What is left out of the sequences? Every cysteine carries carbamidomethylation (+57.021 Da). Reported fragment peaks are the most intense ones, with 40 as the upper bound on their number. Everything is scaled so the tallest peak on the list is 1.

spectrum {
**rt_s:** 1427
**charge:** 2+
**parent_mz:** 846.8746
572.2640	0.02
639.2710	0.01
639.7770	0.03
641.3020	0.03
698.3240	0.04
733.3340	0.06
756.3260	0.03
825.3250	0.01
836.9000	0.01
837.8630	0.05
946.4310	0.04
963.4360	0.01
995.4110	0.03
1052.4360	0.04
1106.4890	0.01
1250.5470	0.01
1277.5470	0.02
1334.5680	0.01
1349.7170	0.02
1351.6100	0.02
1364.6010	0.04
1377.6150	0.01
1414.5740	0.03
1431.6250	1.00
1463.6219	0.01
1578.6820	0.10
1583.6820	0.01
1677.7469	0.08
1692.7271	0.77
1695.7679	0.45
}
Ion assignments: 639.2710 -> y12^2+, 641.3020 -> b7, 698.3240 -> b8, 837.8630 -> parent-H2O^2+, 995.4110 -> y9, 1052.4360 -> y10, 1277.5470 -> y12, 1334.5680 -> y13, 1414.5740 -> y14-NH3, 1431.6250 -> y14, 1578.6820 -> y15, 1692.7271 -> parent
Peptide matches:
#1 GGFPGPQGPYYCGAGAH 90%
Calculated monoisotopic mass: 1691.7151 Da | Error: +11.6 ppm | Share of listed intensity explained: 71% | Bond coverage: 6 of 16 | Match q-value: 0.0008 | Precursor neutral mass: 1691.735 Da | Peptide ends: one end was not made by the enzyme | Stretches of unproven order: P6-Q7, P9-H17

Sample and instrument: The sample was obtained from Phytophthora nicotianae. Recorded for this sample: material: zoospore flagella membrane fraction; time: zoospore stage; medium: V8 liquid medium, then 2% water agar for 7 days, zoospores released in water; extract: membrane-enriched (Mem-PER), SDS-PAGE gel band in-gel tryptic digest. Protease used: trypsin. The instrument in this experiment was timsTOF Pro.